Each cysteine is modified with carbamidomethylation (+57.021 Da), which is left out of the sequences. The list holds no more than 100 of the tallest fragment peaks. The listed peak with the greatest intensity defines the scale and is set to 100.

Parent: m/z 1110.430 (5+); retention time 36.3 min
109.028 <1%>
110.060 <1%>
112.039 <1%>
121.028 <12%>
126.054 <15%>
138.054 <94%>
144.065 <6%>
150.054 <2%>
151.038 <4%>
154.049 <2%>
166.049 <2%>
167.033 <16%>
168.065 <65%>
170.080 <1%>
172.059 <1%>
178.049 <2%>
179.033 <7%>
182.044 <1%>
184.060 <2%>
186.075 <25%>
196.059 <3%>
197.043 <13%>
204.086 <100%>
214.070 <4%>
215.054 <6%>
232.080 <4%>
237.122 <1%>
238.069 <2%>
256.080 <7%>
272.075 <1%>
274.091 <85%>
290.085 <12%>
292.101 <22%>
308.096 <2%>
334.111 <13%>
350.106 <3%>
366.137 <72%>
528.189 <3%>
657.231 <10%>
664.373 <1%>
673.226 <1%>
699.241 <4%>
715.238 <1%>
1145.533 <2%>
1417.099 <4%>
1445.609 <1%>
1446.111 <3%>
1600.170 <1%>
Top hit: no reliable match
Observed mass: 5547.114 Da

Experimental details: Source organism: Equus caballus. Recorded for this sample: material: pregnant mare serum gonadotropin product; product: company B. Proteins were digested with trypsin. Instrument of acquisition: Q Exactive.